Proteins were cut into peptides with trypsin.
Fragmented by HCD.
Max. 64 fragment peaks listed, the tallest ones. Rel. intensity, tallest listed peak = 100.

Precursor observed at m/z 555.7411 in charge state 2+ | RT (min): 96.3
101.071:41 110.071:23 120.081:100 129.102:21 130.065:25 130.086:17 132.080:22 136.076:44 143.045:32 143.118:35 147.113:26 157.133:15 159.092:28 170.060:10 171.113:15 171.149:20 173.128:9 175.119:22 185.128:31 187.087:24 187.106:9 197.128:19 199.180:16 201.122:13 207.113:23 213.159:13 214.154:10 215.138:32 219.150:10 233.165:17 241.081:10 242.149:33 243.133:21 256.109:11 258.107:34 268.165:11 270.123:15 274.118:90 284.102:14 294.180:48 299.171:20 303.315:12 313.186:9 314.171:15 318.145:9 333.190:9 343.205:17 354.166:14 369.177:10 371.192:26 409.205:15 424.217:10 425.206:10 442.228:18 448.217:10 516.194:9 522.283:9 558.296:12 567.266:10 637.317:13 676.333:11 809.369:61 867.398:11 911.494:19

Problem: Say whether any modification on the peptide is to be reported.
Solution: None.

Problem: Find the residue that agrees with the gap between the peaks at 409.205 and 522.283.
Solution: Peak-to-peak difference 113.078; matches leucine or isoleucine (L/I), residue mass 113.084.

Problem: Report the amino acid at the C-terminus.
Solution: Lysine, i.e. K.

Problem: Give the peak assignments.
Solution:
y1 +K: 147.113
y2 +F: 294.180
y3 +D: 409.205
y4 +I: 522.283
y5 +D: 637.317
y7 +GD: 809.369
y1-H2O: 129.102
y1-NH3: 130.086
b2-H2O: 284.102
a2: 274.118
imm(F): 120.081
imm(W): 159.092

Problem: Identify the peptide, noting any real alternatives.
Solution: DWGDDIDFK (prob. 0.99)